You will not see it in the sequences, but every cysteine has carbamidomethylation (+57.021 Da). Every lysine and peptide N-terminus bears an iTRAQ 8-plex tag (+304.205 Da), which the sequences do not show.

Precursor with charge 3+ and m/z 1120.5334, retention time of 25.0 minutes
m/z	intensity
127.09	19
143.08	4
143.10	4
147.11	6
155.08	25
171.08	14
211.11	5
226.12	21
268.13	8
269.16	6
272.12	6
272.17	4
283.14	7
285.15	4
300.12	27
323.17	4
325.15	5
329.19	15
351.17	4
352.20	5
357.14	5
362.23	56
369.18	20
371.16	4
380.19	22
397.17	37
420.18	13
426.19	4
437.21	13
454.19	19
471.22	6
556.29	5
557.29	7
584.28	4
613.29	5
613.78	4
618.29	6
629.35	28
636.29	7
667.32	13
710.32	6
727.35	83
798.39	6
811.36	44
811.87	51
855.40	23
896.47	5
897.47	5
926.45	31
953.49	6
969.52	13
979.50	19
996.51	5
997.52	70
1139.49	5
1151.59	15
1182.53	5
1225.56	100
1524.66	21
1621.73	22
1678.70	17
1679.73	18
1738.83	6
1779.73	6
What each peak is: 127.09 internal PG-CO, 143.08 internal P(+15.99)G-CO, 155.08 internal PG, 171.08 internal P(+15.99)G, 211.11 internal PP(+15.99), 226.12 internal PQ, 268.13 internal PP(+15.99)G, 272.17 y(2), 283.14 internal GPQ, 300.12 internal P(+15.99)GE, 325.15 internal GP(+15.99)PG, 329.19 y(3), 362.23 b(1), 369.18 internal P(+15.99)PGT, 380.19 internal PGPQ, 397.17 internal PP(+15.99)GE, 437.21 internal PGPQG, 557.29 y(5), 584.28 internal PGPQGF, 613.29 y(13)++, 629.35 b(4), 710.32 y(7)-NH3, 727.35 y(7), 798.39 y(8), 811.36 y(17)++, 811.87 y(17)++ iso1, 855.40 y(9), 896.47 b(7), 897.47 b(7) iso1, 926.45 y(10), 979.50 b(8)-H2O, 997.52 b(8), 1151.59 b(10), 1225.56 y(13), 1524.66 y(16), 1621.73 y(17)
Candidate sequences:
* GPP(+15.99)GP(+15.99)PGTPGPQGFTGPP(+15.99)GEP(+15.99)GEAGAP(+15.99)GPMGPR	0.20
* GP(+15.99)PGPP(+15.99)GTPGPQGFTGPP(+15.99)GEP(+15.99)GEAGAP(+15.99)GPMGPR	0.20
* none of these	0.60
Localization is not certain.
Precursor neutral mass: 3358.578 Da

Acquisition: Species of origin: Ctenopharyngodon idella. Protein extraction, trypsin digestion, iTRAQ 8-plex labelling (119, 121), strong cation exchange fractionation into 12 fractions, C18 desalting, nano-LC-MS/MS. The proteins were cleaved with trypsin. MS used: Q Exactive.